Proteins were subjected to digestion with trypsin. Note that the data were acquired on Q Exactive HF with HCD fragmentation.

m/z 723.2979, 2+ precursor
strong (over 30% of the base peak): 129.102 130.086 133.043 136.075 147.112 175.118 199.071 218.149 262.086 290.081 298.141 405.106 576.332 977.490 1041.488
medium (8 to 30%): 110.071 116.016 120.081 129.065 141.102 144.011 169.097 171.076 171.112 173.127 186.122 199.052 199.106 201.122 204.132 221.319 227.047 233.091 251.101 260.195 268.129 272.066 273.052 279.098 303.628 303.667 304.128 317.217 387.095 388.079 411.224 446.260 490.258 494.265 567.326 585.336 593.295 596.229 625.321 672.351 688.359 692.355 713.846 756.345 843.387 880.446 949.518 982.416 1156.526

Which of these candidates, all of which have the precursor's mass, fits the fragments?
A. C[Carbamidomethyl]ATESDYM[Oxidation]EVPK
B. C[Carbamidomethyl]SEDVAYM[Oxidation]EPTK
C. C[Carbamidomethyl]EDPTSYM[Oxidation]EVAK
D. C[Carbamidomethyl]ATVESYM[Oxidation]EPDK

It's C: C[Carbamidomethyl]EDPTSYM[Oxidation]EVAK. Ion matches (b and y): 1 for A, 1 for B, 10 for C and 1 for D.

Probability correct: 99%
Peaks accounted for:
y1	147.112
y2	218.149
y3	317.217
y4	446.260
y5	593.295
y7	843.387
y9	1041.488
y10	1156.526
b2	290.081
b3	405.106
y1-H2O	129.102
y1-NH3	130.086
y2-NH3	201.122
y6-CH4SO	692.355
y9-CH4SO	977.490
b2-H2O	272.066
b3-H2O	387.095
a1	133.043
a2	262.086
VA internal	171.112
PT internal	199.106
SY-H2O internal	233.091
SY internal	251.101
immonium Y	136.075